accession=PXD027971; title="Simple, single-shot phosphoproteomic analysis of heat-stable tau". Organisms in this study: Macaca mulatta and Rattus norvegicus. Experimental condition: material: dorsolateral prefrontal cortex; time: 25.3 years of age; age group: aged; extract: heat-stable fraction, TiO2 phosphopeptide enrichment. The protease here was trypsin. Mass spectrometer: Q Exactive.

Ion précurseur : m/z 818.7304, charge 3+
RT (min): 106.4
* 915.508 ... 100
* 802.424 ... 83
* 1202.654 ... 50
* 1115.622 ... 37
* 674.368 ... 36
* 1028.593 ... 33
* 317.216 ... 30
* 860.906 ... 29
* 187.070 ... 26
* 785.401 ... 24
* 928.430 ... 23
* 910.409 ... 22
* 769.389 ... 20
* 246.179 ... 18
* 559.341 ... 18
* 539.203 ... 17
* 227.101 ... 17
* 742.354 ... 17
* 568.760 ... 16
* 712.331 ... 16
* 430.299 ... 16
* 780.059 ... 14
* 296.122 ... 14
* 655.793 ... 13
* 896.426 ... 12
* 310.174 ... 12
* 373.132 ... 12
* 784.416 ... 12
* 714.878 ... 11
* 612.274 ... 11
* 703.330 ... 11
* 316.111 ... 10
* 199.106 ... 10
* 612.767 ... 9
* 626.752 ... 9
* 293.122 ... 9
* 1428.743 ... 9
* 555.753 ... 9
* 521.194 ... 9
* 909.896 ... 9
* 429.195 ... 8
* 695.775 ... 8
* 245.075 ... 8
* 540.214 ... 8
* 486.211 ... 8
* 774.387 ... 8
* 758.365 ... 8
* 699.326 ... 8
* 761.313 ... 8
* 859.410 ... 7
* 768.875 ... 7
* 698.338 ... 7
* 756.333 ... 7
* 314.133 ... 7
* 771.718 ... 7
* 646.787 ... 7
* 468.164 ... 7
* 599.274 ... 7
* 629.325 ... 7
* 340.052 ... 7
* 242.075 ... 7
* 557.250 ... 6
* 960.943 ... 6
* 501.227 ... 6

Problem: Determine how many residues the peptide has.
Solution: Peptide length = 22 residues.

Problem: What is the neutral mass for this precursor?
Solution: 2453.169 Da = 3 × (m/z − 1.00728).

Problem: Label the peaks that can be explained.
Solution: 246.18 y2 | 317.22 y3 | 430.30 y4 | 559.34 y5 | 674.37 y6 | 802.42 y7 | 915.51 y8 | 1028.59 y9 | 1115.62 y10 | 1202.65 y11 | 1428.74 y13 | 714.88 y13 2+ | 187.07 b2 | 316.11 b3 | 373.13 b4 | 501.23 b5 | 629.33 b6 | 758.37 b7 | 859.41 b8 | 626.75 b11 2+ | 784.42 y7-H2O | 785.40 y7-NH3 | 928.43 b9-H3PO4 | 199.11 internal PE-CO | 227.10 internal PE | 245.08 internal DE | 296.12 internal PES-H2O | 314.13 internal PES | 429.20 internal DEIA

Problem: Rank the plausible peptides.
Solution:
* ADEGKKETS[Phospho]PESSLIQDEIAVK [confident, 98%]

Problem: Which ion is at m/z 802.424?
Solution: Assignment for m/z 802.424: y7, i.e. the last 7 residues (QDEIAVK), charge 1+.

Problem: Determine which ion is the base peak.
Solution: m/z: 915.508 | Ion: y8 | Description: the last 8 residues (IQDEIAVK), charge 1+

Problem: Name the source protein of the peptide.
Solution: Microtubule-associated protein (MAP2, F6Y384, Macaca mulatta), residues 1147 to 1168 (not unique: other genes encoding it, 1).

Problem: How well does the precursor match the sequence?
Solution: Calc. m/z 818.7264, error +4.9 ppm.